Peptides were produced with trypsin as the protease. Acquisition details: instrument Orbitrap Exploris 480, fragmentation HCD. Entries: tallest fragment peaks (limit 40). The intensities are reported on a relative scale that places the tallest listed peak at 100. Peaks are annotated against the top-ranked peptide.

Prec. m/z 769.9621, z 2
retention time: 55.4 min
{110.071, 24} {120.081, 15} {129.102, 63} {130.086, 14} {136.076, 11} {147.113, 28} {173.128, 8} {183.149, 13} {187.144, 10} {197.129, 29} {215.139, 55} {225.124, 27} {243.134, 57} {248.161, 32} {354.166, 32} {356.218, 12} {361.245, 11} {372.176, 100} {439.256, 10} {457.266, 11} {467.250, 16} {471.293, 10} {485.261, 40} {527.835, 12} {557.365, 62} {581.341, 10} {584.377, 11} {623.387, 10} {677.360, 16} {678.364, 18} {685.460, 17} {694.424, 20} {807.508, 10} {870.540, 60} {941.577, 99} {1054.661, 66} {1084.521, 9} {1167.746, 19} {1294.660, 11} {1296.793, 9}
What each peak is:
  147.113 y1 +K
  248.161 y2 +T
  361.245 y3 +I
  557.365 y5 +PV
  685.460 y6 +K
  870.540 y8 +GQ
  941.577 y9 +A
  471.293 y9 2+
  1054.661 y10 +I
  527.835 y10 2+
  1167.746 y11 +I
  584.377 y11 2+
  1296.793 y12 +E
  243.134 b2 +EL
  372.176 b3 +E
  485.261 b4 +I
  129.102 y1-H2O
  130.086 y1-NH3
  225.124 b2-H2O
  354.166 b3-H2O
  467.250 b4-H2O
  215.139 a2
  457.266 a4
  197.129 int(PV)
  356.218 int(LEI)
Potential peptides:
1) ELEIIAGQKPVITK: confident
Monoisotopic mass: 1537.9079 Da
Intensity explained: 82%
Precursor neutral mass: 1537.910 Da
Residues the ladder does not order: E1-L2, G7-Q8, P10-V11